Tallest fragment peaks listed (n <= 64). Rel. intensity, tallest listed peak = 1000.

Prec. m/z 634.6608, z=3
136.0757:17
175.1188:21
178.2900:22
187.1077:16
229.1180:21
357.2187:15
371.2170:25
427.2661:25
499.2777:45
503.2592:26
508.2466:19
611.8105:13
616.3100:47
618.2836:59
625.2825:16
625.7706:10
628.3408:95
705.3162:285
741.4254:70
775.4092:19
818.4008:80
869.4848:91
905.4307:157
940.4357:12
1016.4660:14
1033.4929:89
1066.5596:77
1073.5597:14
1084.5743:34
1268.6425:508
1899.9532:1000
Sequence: (+57.02)-KQISNLQQSISDAEQR, low; alternatively K(+57.02)QISNLQQSISDAEQR, very low
Labelled peaks for the leading candidate:
m/z 175.1188: y1
m/z 371.2170: b6++
m/z 427.2661: b3
m/z 499.2777: b8++
m/z 503.2592: y4
m/z 508.2466: y9-H2O++
m/z 618.2836: y5
m/z 628.3408: b5
m/z 705.3162: y6
m/z 741.4254: b6
m/z 818.4008: y7
m/z 869.4848: b7
m/z 905.4307: y8
m/z 1016.4660: y9-NH3
m/z 1033.4929: y9
m/z 1066.5596: b9-H2O
m/z 1084.5743: b9

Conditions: Sample organism: Mus musculus. Recorded for this sample: material: CD4+ effector T cells; extract: Strep-Tactin affinity purification of PD-1 complexes. Proteins were proteolysed with trypsin. Tandem mass spectra were obtained on Orbitrap Fusion Lumos. The software merged each recognised isotope cluster into one peak at charge 1.